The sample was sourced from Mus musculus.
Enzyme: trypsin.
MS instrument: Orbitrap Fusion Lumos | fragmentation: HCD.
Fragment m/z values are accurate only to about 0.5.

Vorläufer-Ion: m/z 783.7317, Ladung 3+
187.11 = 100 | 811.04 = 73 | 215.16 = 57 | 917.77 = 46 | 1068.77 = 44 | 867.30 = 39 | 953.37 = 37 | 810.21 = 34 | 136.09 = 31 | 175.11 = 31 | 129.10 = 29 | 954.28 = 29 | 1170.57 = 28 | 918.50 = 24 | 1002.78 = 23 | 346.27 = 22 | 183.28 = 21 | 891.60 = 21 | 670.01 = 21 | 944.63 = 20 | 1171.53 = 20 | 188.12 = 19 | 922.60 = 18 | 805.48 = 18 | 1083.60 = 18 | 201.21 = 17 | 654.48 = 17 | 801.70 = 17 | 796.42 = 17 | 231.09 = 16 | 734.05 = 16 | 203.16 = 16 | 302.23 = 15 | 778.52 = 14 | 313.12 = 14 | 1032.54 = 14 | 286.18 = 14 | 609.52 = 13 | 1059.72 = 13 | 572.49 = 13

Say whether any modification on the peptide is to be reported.
No, none.

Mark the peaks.
mz,ion
136.09,imm Y
175.11,y1+
187.11,a2+
215.16,b2+
346.27,b3+
654.48,y11++
805.48,y7+
810.21,y15++
867.30,y16++
917.77,y17++
953.37,y18++
1002.78,y19++
1083.60,y9+
1170.57,y10+
1171.53,y10+ isotope

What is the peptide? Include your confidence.
TIMVATLGPASHSYDESLSTLR (confidence 0.99)

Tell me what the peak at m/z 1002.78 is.
Identity of m/z 1002.78: y19++ - the last 19 residues (VATLGPASHSYDESLSTLR), charge 2+.